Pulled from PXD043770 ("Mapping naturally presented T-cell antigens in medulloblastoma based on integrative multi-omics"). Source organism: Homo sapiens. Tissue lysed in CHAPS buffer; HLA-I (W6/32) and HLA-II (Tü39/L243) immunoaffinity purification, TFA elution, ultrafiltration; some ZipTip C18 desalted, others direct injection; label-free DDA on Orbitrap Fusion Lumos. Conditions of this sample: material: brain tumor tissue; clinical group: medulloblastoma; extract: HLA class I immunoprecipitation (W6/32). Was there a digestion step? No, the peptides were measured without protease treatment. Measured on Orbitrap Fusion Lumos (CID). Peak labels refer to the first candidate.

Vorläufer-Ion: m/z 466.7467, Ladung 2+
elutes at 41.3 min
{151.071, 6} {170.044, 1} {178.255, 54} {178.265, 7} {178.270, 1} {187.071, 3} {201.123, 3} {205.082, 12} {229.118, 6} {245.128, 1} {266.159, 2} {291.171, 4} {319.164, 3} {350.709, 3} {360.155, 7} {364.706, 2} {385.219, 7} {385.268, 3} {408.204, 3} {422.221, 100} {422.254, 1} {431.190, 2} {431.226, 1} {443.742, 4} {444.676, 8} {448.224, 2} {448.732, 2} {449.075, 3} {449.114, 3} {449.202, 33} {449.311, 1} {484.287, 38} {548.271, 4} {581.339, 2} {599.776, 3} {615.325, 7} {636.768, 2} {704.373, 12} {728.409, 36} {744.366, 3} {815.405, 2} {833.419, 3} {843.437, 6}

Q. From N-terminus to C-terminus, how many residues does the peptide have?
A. 8 amino acid residues.

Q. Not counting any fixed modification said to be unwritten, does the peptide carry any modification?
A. None to report.

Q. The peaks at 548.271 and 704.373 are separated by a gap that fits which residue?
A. The observed gap, 156.102, agrees with the residue mass of arginine (R), 156.101.

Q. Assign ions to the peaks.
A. 422.221 is b7++, 484.287 is b4+, 728.409 is b6+, 449.202 is y4+, 704.373 is y6+, 205.082 is y2+, 360.155 is PFD internal, 385.219 is b3+, 843.437 is b7+, 229.118 is b2+, 291.171 is b5++, 548.271 is y5+, 201.123 is a2+, 187.071 is y2-H2O+, 408.204 is y7-H2O++, 833.419 is y7+, 364.706 is b6++, 431.190 is y4-H2O+, 581.339 is b5+, 815.405 is y7-H2O+, 245.128 is PF internal

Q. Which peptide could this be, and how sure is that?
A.
1) VERVPFDA | 0.99

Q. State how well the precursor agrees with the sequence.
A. The computed m/z is 466.7454; the error is therefore +2.7 ppm.

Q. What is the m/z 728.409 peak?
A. m/z 728.409: b6+, the first 6 residues (VERVPF), charge 1+.

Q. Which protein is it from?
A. Gelsolin (GSN, P06396), residues 417 to 424; it is shared, with other genes numbering 1.